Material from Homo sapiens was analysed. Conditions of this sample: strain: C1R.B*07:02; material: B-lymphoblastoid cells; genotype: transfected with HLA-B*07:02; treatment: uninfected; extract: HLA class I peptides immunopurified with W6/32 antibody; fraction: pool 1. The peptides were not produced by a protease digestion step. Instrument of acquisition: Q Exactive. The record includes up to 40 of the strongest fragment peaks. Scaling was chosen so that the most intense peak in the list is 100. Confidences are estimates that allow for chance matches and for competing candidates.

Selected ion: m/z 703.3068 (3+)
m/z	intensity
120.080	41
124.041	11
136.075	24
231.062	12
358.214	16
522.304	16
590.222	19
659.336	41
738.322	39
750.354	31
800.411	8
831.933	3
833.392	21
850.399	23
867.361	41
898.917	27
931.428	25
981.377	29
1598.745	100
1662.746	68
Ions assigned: 738.322 -> y5, 867.361 -> y6, 750.354 -> y11²⁺, 1662.746 -> y12, 231.062 -> b2, 981.377 -> b8, 1598.745 -> y12-CH4SO, 120.080 -> imm. F, 136.075 -> imm. Y
ID: DDNTYSRELFEEM[+15.9949]RWT
Assignment confidence: 85%
Not ruled out: none close
Theoretical neutral mass: 2106.8953 Da | Error: +1.6 ppm | Bond coverage: 6 of 15 | Protein: Galactosylgalactosylxylosylprotein 3-beta-glucuronosyltransferase 3 (B3GAT3, O94766) | Location: 195-210 | Species: Homo sapiens | Observed mass: 2106.899 Da